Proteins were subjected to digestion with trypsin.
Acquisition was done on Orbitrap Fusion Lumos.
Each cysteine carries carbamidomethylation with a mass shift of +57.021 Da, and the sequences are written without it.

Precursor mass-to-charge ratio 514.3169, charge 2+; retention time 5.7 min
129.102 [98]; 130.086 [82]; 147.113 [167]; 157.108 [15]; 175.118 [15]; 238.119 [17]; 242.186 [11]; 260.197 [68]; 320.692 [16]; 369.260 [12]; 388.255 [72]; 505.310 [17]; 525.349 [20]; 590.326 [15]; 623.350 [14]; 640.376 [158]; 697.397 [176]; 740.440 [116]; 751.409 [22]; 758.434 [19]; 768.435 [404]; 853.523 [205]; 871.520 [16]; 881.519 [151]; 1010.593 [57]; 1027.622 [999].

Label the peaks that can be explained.
147.113 is y1 +K, 260.197 is y2 +I, 388.255 is y4 +GA, 758.434 is y8, 871.520 is y9 +I, 369.260 is b3 +RIV, 525.349 is b5 +GV, 640.376 is b6 +D, 320.692 is b6²⁺, 697.397 is b7 +G, 768.435 is b8 +A, 881.519 is b9 +I, 129.102 is y1-H2O, 130.086 is y1-NH3, 242.186 is y2-H2O, 623.350 is b6-NH3, 751.409 is b8-NH3, 740.440 is a8, 853.523 is a9, 505.310 is precursor-H2O²⁺, 1027.622 is precursor

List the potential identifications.
RIVGVDGAIK
Posterior probability: 99%